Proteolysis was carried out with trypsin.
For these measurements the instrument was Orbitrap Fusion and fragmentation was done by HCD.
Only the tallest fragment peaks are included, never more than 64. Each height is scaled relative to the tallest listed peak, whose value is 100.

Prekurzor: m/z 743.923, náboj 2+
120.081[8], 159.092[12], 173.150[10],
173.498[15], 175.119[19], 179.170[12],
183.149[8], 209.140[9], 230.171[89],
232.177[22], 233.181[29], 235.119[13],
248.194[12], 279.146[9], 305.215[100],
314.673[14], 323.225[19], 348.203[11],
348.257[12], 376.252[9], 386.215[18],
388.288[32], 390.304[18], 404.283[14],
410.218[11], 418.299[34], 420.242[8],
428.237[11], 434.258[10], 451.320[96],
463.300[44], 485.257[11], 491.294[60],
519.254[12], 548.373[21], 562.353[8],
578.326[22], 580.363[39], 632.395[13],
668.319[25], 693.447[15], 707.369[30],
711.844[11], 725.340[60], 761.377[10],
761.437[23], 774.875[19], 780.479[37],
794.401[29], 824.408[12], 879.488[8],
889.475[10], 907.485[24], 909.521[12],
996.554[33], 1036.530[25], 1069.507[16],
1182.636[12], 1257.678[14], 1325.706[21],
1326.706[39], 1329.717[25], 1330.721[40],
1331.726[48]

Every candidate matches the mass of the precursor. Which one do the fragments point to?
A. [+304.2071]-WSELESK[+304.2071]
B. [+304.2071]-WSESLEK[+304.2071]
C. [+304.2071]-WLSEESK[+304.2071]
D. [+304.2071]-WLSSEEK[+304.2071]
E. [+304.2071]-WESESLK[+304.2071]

The answer is [+304.2071]-WSESLEK[+304.2071], option B. Matches among the b and y ions: 8 for A, 12 for B, 4 for C, 6 for D and 7 for E.

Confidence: 99%
Peak assignments: cleaved tag = 305.215, y1 = 451.320, b1 = 491.294, a1 = 463.300, y2 = 580.363, y4 = 780.479, y6 = 996.554, b3 = 707.369, b4 = 794.401, b6 = 1036.530, b5 = 907.485, b2 = 578.326, y3 = 693.447, imm(W) = 159.092, y5 = 909.521, b5-H2O = 889.475, a5 = 879.488, y2-H2O = 562.353